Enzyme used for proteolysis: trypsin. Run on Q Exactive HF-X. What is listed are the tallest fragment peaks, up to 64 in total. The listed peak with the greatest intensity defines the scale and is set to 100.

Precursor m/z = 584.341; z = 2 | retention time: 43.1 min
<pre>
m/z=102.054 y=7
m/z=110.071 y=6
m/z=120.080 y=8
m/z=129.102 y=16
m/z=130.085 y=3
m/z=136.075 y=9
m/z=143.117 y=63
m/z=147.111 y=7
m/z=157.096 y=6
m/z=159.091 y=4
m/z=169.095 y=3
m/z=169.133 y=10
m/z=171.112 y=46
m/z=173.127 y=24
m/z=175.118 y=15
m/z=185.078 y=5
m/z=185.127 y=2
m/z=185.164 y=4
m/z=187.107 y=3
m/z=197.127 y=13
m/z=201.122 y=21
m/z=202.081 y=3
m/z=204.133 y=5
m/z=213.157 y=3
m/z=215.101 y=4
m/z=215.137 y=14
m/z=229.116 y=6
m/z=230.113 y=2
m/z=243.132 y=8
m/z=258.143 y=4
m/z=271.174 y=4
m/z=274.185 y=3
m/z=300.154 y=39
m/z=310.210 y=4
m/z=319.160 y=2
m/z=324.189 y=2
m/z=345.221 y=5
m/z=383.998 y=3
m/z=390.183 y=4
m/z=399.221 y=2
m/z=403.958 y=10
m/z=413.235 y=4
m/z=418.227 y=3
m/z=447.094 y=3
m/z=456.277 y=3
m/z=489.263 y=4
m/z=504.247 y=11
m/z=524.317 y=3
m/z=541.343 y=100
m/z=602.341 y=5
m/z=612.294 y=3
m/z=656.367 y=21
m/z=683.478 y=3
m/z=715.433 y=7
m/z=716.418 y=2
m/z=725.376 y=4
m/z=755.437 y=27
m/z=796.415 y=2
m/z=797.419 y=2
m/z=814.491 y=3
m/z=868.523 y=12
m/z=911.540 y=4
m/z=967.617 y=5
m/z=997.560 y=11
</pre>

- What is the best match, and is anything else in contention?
  GIEIVDPVAVR
Certainty: firm, 99%
Next best: none close

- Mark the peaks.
  102.05 is E immonium | 143.12 is a2 | 169.13 is int. PV-CO | 171.11 is b2 | 175.12 is y1 | 185.16 is int. IV-CO | 187.11 is int. VD-CO | 197.13 is int. PV | 213.16 is int. IV | 215.10 is int. VD | 215.14 is int. IE-CO | 243.13 is int. IE | 271.17 is y5 2+ | 274.19 is y2 | 300.15 is b3 | 345.22 is y3 | 413.24 is b4 | 524.32 is y5-NH3 | 541.34 is y5 | 656.37 is y6 | 755.44 is y7 | 868.52 is y8 | 997.56 is y9

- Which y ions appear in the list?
  y1, y2, y3, y5, y6, y7, y8 and y9.

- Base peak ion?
  The identity of the m/z 541.343 peak is y5: the last 5 residues (PVAVR), charge 1+.